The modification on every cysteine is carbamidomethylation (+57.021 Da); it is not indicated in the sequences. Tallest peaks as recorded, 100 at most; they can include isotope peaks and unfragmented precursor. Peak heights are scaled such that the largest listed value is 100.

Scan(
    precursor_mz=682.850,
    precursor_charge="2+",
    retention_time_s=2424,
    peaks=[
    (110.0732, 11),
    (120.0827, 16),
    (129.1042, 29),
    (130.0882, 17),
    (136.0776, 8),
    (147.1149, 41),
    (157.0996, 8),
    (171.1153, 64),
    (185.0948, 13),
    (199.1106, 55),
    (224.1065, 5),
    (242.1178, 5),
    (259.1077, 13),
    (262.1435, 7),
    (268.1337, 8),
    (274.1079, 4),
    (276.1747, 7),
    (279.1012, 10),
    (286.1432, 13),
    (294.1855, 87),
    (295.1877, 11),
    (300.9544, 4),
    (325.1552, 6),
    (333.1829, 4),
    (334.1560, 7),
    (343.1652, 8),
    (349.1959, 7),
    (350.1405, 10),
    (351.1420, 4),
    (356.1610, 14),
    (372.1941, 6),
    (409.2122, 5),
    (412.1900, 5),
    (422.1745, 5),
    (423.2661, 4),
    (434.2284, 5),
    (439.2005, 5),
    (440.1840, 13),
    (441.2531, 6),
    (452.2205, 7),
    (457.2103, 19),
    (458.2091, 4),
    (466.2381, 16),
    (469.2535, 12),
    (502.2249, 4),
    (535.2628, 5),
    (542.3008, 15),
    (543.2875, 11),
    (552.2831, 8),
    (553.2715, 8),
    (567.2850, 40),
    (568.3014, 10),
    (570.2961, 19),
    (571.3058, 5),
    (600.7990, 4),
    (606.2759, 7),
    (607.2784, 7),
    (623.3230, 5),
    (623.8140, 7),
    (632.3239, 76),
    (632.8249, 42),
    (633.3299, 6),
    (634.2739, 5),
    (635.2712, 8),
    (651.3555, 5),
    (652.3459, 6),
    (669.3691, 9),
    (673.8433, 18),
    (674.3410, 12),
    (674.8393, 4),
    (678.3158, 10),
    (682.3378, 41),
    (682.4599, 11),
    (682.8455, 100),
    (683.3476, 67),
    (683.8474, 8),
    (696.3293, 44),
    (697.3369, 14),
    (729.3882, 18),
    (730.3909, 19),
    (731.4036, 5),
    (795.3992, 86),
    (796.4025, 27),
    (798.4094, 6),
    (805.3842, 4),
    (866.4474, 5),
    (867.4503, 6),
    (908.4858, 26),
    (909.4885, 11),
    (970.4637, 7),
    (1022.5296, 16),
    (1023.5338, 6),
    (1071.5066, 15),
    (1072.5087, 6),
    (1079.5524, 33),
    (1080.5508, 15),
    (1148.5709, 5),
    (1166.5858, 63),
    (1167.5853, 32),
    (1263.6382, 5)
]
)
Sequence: TPSGNIVETGDFK
Probability: 0.99
Also possible: none
Modified residues: none
Theoretical neutral mass: 1363.6620 Da
Share of listed intensity explained: 82%
Protein match: Ribonuclease J (rnjA, A0A1D2KE14)
Protein positions: 154-166
Organism: Brochothrix thermosphacta
Precursor neutral mass: 1363.685 Da
Explained peaks:
147.1149,y1
294.1855,y2
409.2122,y3
466.2381,y4
567.2850,y5
696.3293,y6
795.3992,y7
908.4858,y8
1022.5296,y9
1079.5524,y10
1166.5858,y11
1263.6382,y12
632.3239,y12^2+
199.1106,b2
286.1432,b3
343.1652,b4
457.2103,b5
570.2961,b6
669.3691,b7
798.4094,b8
1071.5066,b11
129.1042,y1-H2O
130.0882,y1-NH3
276.1747,y2-H2O
678.3158,y6-H2O
1148.5709,y11-H2O
623.3230,y12-H2O^2+
623.8140,y12-NH3^2+
268.1337,b3-H2O
325.1552,b4-H2O
439.2005,b5-H2O
440.1840,b5-NH3
552.2831,b6-H2O
553.2715,b6-NH3
651.3555,b7-H2O
171.1153,a2
542.3008,a6
673.8433,parent-H2O^2+
682.8455,parent^2+
157.0996,internal PS-CO
185.0948,internal PS
224.1065,internal PSG-H2O
242.1178,internal PSG
259.1077,internal SGN
274.1079,internal TGD
356.1610,internal PSGN
372.1941,internal SGNI
120.0827,immonium F
295.1877,y2 M+1
458.2091,b5 M+1
632.8249,y12^2+ M+1
633.3299,y12^2+ M+2
674.3410,parent-H2O^2+ M+1
674.8393,parent-H2O^2+ M+2
683.3476,parent^2+ M+1
683.8474,parent^2+ M+2
697.3369,y6 M+1
796.4025,y7 M+1
909.4885,y8 M+1
1023.5338,y9 M+1
1072.5087,b11 M+1
1080.5508,y10 M+1
1167.5853,y11 M+1
Likely also present: YDAFHPDALADK/2 at m/z 681.83, with y2 262.1435, b2 279.1012, y3 333.1829, b3 350.1405, b5 634.2739, y7 729.3882, y8 866.4474

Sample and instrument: Experimental condition: material: bacterial cells; medium: meat simulation medium; time: exponential growth phase. Protease used: trypsin. Instrument: Q Exactive HF-X; fragmentation: HCD.